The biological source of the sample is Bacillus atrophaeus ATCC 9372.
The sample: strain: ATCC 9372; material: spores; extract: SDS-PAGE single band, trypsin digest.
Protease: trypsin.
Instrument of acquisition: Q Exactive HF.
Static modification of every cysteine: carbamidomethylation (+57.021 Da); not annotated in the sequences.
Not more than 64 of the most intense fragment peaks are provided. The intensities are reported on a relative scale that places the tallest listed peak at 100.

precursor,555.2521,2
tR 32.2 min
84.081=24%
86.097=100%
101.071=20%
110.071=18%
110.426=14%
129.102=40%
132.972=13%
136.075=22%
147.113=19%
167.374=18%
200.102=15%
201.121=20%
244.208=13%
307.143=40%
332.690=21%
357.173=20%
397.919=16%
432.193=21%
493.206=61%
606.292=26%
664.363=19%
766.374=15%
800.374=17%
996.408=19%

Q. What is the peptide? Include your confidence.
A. LDQM[+15.9949]IGECK
Confidence in the match: very strong

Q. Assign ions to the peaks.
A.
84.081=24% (Imm-K-NH3)
86.097=100% (Imm-L/I)
101.071=20% (Imm-Q)
110.071=18% (?)
110.426=14% (?)
129.102=40% (y1-H2O)
132.972=13% (?)
136.075=22% (?)
147.113=19% (y1)
167.374=18% (?)
200.102=15% (?)
201.121=20% (a2)
244.208=13% (?)
307.143=40% (y2)
332.690=21% (?)
357.173=20% (b3)
397.919=16% (?)
432.193=21% (y7-H2O^2)
493.206=61% (y4)
606.292=26% (y5)
664.363=19% (?)
766.374=15% (?)
800.374=17% (?)
996.408=19% (y8)

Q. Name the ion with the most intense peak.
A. Ion Imm-L/I is the peak at m/z 86.097: the immonium ion of leucine or isoleucine.

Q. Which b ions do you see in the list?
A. b3.